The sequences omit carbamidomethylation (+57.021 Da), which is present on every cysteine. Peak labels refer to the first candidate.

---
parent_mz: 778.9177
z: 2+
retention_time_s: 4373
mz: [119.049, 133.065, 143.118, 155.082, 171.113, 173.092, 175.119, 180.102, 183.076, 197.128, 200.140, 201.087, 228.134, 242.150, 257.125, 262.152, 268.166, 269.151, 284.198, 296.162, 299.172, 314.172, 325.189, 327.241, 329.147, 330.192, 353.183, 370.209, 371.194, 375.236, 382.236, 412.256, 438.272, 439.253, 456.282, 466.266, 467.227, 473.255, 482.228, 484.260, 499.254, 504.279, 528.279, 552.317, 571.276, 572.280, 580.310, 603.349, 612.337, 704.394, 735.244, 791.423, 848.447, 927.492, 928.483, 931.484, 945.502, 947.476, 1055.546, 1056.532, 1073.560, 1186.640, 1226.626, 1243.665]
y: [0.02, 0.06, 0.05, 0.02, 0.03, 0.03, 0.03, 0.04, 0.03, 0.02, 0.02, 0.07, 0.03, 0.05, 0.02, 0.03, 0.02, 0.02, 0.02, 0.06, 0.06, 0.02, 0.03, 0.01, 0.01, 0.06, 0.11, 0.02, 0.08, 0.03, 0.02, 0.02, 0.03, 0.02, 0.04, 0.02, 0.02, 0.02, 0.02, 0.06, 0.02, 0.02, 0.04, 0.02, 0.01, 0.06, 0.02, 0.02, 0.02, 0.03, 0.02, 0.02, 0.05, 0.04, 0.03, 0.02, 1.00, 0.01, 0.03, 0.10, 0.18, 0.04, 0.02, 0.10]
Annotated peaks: 175.119 y1+ +R | 262.152 y2+ +S | 375.236 y3+ +I | 504.279 y4+ +E | 603.349 y5+ +V | 704.394 y6+ +T | 791.423 y7+ +S | 848.447 y8+ +G | 945.502 y9+ +P | 473.255 y9++ | 1073.560 y10+ +Q | 1186.640 y11+ +L | 1243.665 y12+ +G | 201.087 b2+ +EA | 314.172 b3+ +L | 371.194 b4+ +G | 612.337 b6+ +LQ | 927.492 y9-H2O+ | 928.483 y9-NH3+ | 1055.546 y10-H2O+ | 1056.532 y10-NH3+ | 528.279 y10-H2O++ | 183.076 b2-H2O+ | 296.162 b3-H2O+ | 353.183 b4-H2O+ | 466.266 b5-H2O+ | 173.092 a2+ | 143.118 int LG-CO | 155.082 int PG | 171.113 int LG | 242.150 int LQ | 284.198 int LGL | 299.172 int GLQ | 412.256 int LGLQ | 571.276 int PGSTVE
Match: EALGLQPGSTVEISR (0.99)
Precursor mass error: +0.2 ppm | Share of listed intensity explained: 76% | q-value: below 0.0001 | Taxon: Mycobacterium tuberculosis | Observed mass: 1555.821 Da

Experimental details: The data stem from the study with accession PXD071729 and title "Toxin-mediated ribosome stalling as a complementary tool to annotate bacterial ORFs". Sample origin: Mycobacterium tuberculosis H37Rv. The digesting enzyme was trypsin. The mass spectrometer was Orbitrap Eclipse.